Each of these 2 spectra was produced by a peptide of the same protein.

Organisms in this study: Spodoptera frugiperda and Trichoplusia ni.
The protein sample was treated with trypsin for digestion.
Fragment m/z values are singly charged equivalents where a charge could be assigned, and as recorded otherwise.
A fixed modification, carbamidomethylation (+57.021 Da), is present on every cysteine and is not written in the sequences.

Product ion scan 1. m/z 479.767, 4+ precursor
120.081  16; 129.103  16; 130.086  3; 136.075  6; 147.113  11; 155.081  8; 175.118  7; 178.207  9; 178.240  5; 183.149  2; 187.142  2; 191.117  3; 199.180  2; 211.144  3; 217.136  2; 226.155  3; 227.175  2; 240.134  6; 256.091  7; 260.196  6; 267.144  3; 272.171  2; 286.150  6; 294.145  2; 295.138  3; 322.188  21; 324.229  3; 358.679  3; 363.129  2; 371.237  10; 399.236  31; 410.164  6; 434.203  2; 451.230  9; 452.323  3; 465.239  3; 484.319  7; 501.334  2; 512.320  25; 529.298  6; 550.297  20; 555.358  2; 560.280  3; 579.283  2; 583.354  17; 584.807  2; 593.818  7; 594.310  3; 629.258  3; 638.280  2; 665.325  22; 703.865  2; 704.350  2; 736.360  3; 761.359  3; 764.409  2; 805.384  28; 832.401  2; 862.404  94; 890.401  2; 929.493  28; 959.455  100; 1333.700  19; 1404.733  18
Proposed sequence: RELLAFEKPKDEAELK, probability 99%
Peak annotations:
120.081,imm. F
129.103,y1-H2O+
130.086,y1-NH3+
147.113,y1+
191.117,b3-H2O++
260.196,y2+
286.150,b2+
371.237,a3+
399.236,b3+
512.320,b4+
529.298,y9++
555.358,a5+
583.354,b5+
584.807,y10-H2O++
593.818,y10++
704.350,y6+
764.409,b13++
929.493,y8+
1333.700,y11+
1404.733,y12+

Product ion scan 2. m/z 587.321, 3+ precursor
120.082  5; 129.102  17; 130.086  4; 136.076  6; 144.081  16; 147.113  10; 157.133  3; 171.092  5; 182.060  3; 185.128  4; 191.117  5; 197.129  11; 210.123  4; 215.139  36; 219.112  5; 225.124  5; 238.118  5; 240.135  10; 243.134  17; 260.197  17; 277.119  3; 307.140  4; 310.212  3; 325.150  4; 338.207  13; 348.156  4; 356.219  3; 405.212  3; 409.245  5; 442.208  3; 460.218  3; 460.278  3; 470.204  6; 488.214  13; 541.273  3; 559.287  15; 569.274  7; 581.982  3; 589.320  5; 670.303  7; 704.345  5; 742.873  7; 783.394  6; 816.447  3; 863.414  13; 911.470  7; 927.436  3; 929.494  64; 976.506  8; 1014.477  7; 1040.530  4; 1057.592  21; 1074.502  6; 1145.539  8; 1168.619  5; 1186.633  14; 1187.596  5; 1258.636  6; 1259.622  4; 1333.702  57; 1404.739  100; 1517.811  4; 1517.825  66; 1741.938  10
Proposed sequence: ELLAFEKPKDEAELK, probability 99%
Peak annotations:
120.082,imm. F
129.102,y1-H2O+
130.086,y1-NH3+
147.113,y1+
157.133,internal LA-CO
185.128,internal LA
191.117,internal AF-CO
215.139,a2+
219.112,internal AF
225.124,b2-H2O+
243.134,b2+
260.197,y2+
277.119,internal FE
338.207,b3-H2O+
348.156,internal AFE
356.219,b3+
405.212,internal FEK
409.245,b4-H2O+
460.278,y4+
589.320,y5+
670.303,internal PKDEAE
704.345,y6+
929.494,y8+
1057.592,y9+
1168.619,y10-H2O+
1186.633,y10+
1333.702,y11+
1404.739,y12+
1517.825,y13+

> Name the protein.
Protein peste-like isoform X1 (LOC113497454, A0A7E5VWV3, Trichoplusia ni).

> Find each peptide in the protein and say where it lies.
RELLAFEKPKDEAELK (497-512), ELLAFEKPKDEAELK (498-512).

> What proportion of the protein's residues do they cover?
Covered: 16 of 516 residues = 3%.